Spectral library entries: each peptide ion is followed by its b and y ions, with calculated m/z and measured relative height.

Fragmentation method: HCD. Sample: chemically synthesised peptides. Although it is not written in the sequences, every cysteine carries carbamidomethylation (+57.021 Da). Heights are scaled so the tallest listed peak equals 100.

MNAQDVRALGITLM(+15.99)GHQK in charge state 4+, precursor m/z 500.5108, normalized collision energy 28
147.113; 31% <y1>
246.091; 30% <b2>
275.171; 17% <y2>
308.647; 5% <y5++>
317.128; 17% <b3>
365.189; 17% <y6++>
412.230; 6% <y3>
415.713; 34% <y7++>
469.252; 37% <y4>
472.255; 4% <y8++>
480.610; 57% <y13+++>
500.766; 100% <y9++>
518.952; 4% <y14+++>
528.766; 6% <b10++>
561.638; 6% <y15+++>
585.308; 44% <b11++>
616.287; 53% <y5>
623.332; 32% <y17+++>
635.832; 4% <b12++>
720.411; 15% <y13++>
729.371; 32% <y6>
777.925; 33% <y14++>
830.419; 43% <y7>
841.954; 20% <y15++>
886.420; 6% <b8>
1000.524; 5% <y9>

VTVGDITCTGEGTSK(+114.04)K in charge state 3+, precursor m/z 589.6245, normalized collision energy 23
147.113; 15% <y1>
201.123; 33% <b2>
461.235; 4% <y8++>
472.240; 4% <b5>
476.283; 4% <y3>
541.251; 6% <y9++>
591.775; 6% <y10++>
634.352; 19% <y5>
648.317; 10% <y11++>
705.830; 10% <y12++>
734.341; 49% <y13++>
763.394; 5% <y6>
783.875; 100% <y14++>
820.416; 16% <y7>
834.399; 28% <y15++>
921.464; 6% <y8>
1081.494; 6% <y9>

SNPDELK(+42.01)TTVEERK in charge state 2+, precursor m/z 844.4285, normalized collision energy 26
202.082; 6% <b2>
303.214; 4% <y2>
432.257; 9% <y3>
543.205; 3% <b5>
561.299; 6% <y4>
637.851; 5% <y10++>
660.367; 3% <y5>
695.365; 2% <y11++>
743.891; 100% <y12++>
761.415; 7% <y6>
800.912; 4% <y13++>
862.463; 17% <y7>
1032.568; 16% <y8>
1145.652; 9% <y9>
1274.695; 4% <y10>
1389.722; 2% <y11>
1486.775; 6% <y12>

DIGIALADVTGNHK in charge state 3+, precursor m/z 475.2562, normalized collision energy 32
147.113; 5% <y1>
229.118; 32% <b2>
278.646; 2% <y5++>
284.172; 15% <y2>
286.140; 27% <b3>
328.180; 4% <y6++>
385.693; 6% <y7++>
398.215; 5% <y3>
399.224; 3% <b4>
421.212; 19% <y8++>
455.236; 20% <y4>
470.261; 5% <b5>
477.754; 21% <y9++>
513.272; 29% <y10++>
556.284; 45% <y5>
569.814; 2% <y11++>
598.325; 13% <y12++>
655.352; 28% <y6>
770.379; 59% <y7>
841.416; 100% <y8>
954.500; 24% <y9>
1025.537; 28% <y10>
1026.547; 9% <b11>

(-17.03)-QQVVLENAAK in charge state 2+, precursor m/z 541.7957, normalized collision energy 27
147.113; 12% <y1>
218.150; 3% <y2>
240.098; 27% <b2>
339.166; 68% <b3>
372.716; 3% <y7++>
403.230; 12% <y4>
422.250; 3% <y8++>
438.235; 33% <b4>
532.273; 46% <y5>
551.319; 5% <b5>
645.357; 100% <y6>
744.425; 46% <y7>
843.493; 12% <y8>
865.441; 3% <b8>

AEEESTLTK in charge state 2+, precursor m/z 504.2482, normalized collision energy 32
147.113; 11% <y1>
201.087; 63% <b2>
248.160; 28% <y2>
330.130; 6% <b3>
361.245; 18% <y3>
459.172; 2% <b4>
462.292; 15% <y4>
549.324; 36% <y5>
678.367; 39% <y6>
807.409; 100% <y7>
936.452; 12% <y8>

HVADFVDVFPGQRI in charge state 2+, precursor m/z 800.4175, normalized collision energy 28
237.135; 100% <b2>
308.172; 11% <b3>
423.199; 17% <b4>
570.267; 8% <b5>
570.336; 31% <y5>
669.336; 14% <b6>
717.404; 22% <y6>
734.870; 3% <b13++>
784.362; 17% <b7>
816.473; 25% <y7>
883.431; 14% <b8>
931.500; 25% <y8>
1177.636; 19% <y10>
1292.663; 17% <y11>
1363.700; 86% <y12>
1462.769; 11% <y13>

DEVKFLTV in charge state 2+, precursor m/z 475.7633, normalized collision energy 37
118.086; 69% <y1>
219.134; 56% <y2>
245.077; 100% <b2>
332.218; 1% <y3>
344.145; 21% <b3>
418.250; 4% <y7++>
472.240; 5% <b4>
479.286; 1% <y4>
607.381; 14% <y5>
619.309; 36% <b5>
706.450; 7% <y6>
732.393; 12% <b6>